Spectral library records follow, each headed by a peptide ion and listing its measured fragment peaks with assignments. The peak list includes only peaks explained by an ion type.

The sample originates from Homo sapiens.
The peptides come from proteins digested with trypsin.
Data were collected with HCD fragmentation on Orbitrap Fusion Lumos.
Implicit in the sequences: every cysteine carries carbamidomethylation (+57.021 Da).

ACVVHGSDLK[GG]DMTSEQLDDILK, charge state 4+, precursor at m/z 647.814
171.076 15 int(TS-18)
189.087 12 int(TS)
204.080 22 a2
232.074 58 b2
237.134 12 int(VH)
260.197 47 y2
331.143 18 b3
344.145 32 int(LDD)
345.140 12 int(SEQ)
373.281 20 y3
413.740 18 y7-18^2
488.309 34 y4
567.273 14 b5
603.335 81 y5
624.295 12 b6
640.296 12 b11-17^2
714.326 14 b12^2
716.420 100 y6
756.336 15 b13-17^2
764.855 21 b13^2
786.382 17 y20^3
825.396 15 y13^2
826.355 43 b8
827.453 48 y7-17
844.478 55 y7
939.441 52 b9
973.517 36 y8
993.459 11 b17^2
1042.542 12 y9-18
1043.531 11 y9-17
1060.553 71 y9
1080.020 13 y18^2
1144.568 12 y10-17
1161.600 40 y10
1292.626 11 y11
Confidence: firm, 99%

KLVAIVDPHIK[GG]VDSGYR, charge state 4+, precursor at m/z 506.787
395.208 22 y3
412.296 28 b4
482.237 65 y4
525.376 49 b5
538.296 21 y13^3
594.813 24 y9^2
597.265 69 y5
634.331 34 y10-18^2
643.340 100 y10^2
696.335 24 y6
739.473 58 b7
Confidence: firm, 99%